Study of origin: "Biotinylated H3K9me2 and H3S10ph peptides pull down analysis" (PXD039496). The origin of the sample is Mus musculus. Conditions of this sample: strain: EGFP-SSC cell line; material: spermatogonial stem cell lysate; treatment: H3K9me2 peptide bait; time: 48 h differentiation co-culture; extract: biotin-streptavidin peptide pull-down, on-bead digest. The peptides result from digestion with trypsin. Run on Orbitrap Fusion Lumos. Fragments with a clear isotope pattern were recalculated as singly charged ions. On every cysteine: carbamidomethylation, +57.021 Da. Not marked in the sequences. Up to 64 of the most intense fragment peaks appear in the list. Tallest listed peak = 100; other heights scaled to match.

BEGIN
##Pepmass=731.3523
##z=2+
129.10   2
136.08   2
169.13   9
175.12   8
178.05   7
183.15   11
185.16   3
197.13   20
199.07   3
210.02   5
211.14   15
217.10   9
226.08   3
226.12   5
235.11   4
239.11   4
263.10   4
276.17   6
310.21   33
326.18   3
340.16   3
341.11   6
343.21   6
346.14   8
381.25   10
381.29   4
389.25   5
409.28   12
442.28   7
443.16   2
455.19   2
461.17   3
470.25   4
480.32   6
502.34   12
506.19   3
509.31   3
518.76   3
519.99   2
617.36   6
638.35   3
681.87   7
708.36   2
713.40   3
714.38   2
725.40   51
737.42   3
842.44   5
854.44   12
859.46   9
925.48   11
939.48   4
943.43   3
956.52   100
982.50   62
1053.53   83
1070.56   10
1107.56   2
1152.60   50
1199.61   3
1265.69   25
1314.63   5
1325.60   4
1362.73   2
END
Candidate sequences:
1. FS(fo)ENPQNDLLTR [moderate, 75%]
2. (fo)-FSENPQNDLLTR [very weak, 5%]
Annotation under the best match:
* 175.12 = y1 +R
* 276.17 = y2 +T
* 389.25 = y3 +L
* 502.34 = y4 +L
* 617.36 = y5 +D
* 859.46 = y7 +QN
* 956.52 = y8 +P
* 1070.56 = y9 +N
* 1199.61 = y10 +E
* 1314.63 = y11 +S(fo)
* 263.10 = b2 +FS(fo)
* 506.19 = b4 +EN
* 713.40 = y6-H2O
* 714.38 = y6-NH3
* 842.44 = y7-NH3
* 939.48 = y8-NH3
* 470.25 = y8-NH3++
* 1053.53 = y9-NH3
* 235.11 = a2
* 340.16 = int(NPQ)
* 455.19 = int(PQND)